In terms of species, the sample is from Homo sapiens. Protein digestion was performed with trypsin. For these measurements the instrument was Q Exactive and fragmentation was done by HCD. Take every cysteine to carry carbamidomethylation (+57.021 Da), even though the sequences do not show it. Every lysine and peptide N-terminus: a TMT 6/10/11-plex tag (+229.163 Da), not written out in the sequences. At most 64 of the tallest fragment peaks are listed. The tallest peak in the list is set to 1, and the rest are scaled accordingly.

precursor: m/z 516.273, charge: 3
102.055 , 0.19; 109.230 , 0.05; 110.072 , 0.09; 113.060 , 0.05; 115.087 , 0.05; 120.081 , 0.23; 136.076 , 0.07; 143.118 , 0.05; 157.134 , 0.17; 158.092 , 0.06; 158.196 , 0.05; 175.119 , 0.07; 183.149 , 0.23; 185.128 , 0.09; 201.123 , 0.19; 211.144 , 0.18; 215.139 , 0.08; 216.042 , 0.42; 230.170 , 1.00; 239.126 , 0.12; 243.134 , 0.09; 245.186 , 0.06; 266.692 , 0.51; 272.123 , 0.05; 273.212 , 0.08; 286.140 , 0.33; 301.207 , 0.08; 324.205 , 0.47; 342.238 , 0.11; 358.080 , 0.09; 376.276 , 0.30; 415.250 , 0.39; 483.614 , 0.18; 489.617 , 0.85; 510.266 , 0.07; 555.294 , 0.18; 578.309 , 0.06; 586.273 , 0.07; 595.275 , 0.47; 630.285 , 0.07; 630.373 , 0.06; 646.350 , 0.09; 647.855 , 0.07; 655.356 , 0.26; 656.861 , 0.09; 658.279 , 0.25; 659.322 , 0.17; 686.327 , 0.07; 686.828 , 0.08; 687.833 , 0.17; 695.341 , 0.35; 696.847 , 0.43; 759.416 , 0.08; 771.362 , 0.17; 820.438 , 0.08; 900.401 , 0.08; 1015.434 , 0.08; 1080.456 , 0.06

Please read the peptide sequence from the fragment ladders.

Precursor (3+) at m/z 516.273: neutral mass 1545.797 Da.

b series, N-terminal residue first, counted from a proton (1.007):
b1 301.207: +300.200 = A with the terminal +229.16
b2 415.250: +114.043 = N
b3 658.279: +243.029 = Y(+79.97)
b4 771.362: +113.083 = L/I
b5 900.401: +129.039 = E
b6 1015.434: +115.033 = D
(MH+ - H2O) less the final b ion: 513.36 = a gap (could be K(+229.16) + R, in either order)

Putting the steps together: ANY[Phospho]LED<gap 513.36>. This is not a full sequence. L = Leu or Ile.

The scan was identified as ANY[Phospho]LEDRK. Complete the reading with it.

513.36 = RK[TMT6plex] (calculated 513.359)
The whole peptide comes to 1545.796 Da, against 1545.797 measured.

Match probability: 0.99
Fragment annotation: 376.28: y1 | 266.69: y2²⁺ | 324.21: y3²⁺ | 301.21: b1 | 415.25: b2 | 658.28: b3 | 771.36: b4 | 900.40: b5 | 1015.43: b6 | 586.27: b7²⁺ | 630.37: y3-NH3 | 759.42: y4-NH3 | 273.21: a1 | 630.29: a3 | 483.61: p-H3PO4³⁺ | 510.27: p-H2O³⁺ | 102.06: immonium E | 136.08: immonium Y | 216.04: immonium Y(ph) | 230.17: whole tag